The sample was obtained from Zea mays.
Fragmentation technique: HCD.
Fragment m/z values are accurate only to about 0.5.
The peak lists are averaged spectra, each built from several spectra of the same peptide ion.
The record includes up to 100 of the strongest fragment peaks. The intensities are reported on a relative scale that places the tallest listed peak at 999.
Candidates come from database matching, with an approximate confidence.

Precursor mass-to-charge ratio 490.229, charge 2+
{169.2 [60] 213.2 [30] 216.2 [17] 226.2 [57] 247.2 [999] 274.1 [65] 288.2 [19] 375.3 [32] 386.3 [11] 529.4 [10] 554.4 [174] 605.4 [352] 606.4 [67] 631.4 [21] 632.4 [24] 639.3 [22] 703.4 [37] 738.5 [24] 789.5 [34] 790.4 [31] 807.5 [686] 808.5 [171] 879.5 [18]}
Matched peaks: y(2)-18 = 288.2 | b(4) = 375.3 | y(5) = 605.4 | y(5) M+1 = 606.4 | y(6)-17 = 703.4 | y(7)-18 = 789.5 | y(7) = 807.5 | y(7) M+1 = 808.5
Top hit: TASDAIDMR
Est. probability: 0.90
Calculated monoisotopic mass: 978.4440 Da | Share of listed intensity explained: 47% | Cleavages seen: 2 of 8 | Order not shown by the fragments: T1-A2, S3-D4, A5-R9